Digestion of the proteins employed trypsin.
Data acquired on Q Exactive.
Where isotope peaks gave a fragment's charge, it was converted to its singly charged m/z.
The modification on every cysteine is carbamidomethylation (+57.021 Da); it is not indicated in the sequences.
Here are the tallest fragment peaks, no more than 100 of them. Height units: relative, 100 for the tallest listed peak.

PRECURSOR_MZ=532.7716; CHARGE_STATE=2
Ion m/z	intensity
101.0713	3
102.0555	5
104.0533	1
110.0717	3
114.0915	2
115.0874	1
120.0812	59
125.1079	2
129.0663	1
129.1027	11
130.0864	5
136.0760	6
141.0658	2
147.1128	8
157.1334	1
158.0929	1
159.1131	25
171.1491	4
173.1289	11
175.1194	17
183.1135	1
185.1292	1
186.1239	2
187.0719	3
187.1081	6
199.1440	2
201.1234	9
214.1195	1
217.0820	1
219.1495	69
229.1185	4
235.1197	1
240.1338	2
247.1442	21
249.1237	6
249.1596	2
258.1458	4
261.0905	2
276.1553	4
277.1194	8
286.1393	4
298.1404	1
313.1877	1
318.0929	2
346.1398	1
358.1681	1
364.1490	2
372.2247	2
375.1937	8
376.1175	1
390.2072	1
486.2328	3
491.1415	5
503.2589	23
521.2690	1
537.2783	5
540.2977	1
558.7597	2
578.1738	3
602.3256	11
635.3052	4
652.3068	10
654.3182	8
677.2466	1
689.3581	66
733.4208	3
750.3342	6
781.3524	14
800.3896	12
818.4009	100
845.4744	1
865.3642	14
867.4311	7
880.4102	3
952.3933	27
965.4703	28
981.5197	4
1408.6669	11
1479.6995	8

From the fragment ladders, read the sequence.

The precursor sits at m/z 532.7716 with charge 2+, so the neutral mass is 1063.529 Da.

From the C-terminus, the y series, with water plus one proton (19.018) as its origin:
y1 175.1194: +156.1016 = R
y 503.2589: +328.1395 = residues left unassigned
y 602.3256: +99.0667 = V
y 689.3581: +87.0325 = S
y 818.4009: +129.0428 = E
y 965.4703: +147.0694 = F
The last y ion falls 99.07 short of MH+, which corresponds to V

These steps get as far as VFESV[328.1395]R, leaving the gaps open.

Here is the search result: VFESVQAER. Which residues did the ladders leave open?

328.1395 = QAE (calculated 328.138)
Peptide mass: 1063.530 Da (calculated).

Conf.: 0.99
Fragment annotation: 101.0713 Imm-Q, 102.0555 Imm-E, 120.0812 Imm-F, 158.0929 y_1-17, 159.1131 internal SV-28, 175.1194 y_1, 187.1081 internal SV, 217.0820 internal ES, 219.1495 a_2, 247.1442 b_2, 249.1237 internal FE-28, 277.1194 internal FE, 346.1398 internal FES-18, 358.1681 y_3-17, 364.1490 internal FES, 486.2328 y_4-17, 503.2589 y_4, 602.3256 y_5, 689.3581 y_6, 800.3896 y_7-18, 818.4009 y_7, 965.4703 y_8